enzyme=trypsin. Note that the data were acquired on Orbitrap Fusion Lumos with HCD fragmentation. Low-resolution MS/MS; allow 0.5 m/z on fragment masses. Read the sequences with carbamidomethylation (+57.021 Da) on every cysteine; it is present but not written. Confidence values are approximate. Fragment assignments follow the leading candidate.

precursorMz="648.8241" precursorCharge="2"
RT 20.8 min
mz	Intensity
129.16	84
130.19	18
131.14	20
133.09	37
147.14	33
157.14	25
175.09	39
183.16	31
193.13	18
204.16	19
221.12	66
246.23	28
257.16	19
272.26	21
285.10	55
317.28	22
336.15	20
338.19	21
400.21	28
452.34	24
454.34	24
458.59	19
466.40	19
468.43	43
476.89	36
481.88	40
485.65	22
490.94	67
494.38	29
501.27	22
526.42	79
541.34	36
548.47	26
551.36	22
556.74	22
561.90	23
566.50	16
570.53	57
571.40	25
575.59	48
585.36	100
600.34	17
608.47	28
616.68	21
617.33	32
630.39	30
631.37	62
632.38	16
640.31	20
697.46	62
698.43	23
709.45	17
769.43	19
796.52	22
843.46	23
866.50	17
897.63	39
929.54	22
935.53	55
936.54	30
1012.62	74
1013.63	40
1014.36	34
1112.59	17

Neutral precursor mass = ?
Subtract 1.00728 from the m/z and multiply the result by 2: 1295.634 Da.

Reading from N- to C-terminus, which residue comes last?
That is lysine (K).

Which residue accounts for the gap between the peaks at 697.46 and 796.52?
A residue mass of 99.07, that of valine (V), matches the observed gap of 99.06.

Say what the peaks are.
y1-H2O 129.16
b10++ 526.42
y10 1012.62
b9++ 490.94
y7 697.46
b2 285.10
y11++ 575.59
y10 isotope 1013.63
y9 897.63
y5 541.34
y1 147.14
b3 400.21
y2 246.23
y4 454.34
y7 isotope 698.43
b8 843.46
y3 317.28
y8 796.52
b4 501.27
a2 257.16
b5 600.34

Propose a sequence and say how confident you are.
M[Oxidation]HDTVGVSHAVK (very strong, 99%)

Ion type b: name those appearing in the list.
b2, b3, b4, b5, b8, b9 and b10.

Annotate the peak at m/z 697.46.
Peak at m/z 697.46, assigned y7: the last 7 residues (GVSHAVK), charge 1+.

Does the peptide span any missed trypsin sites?
There are none.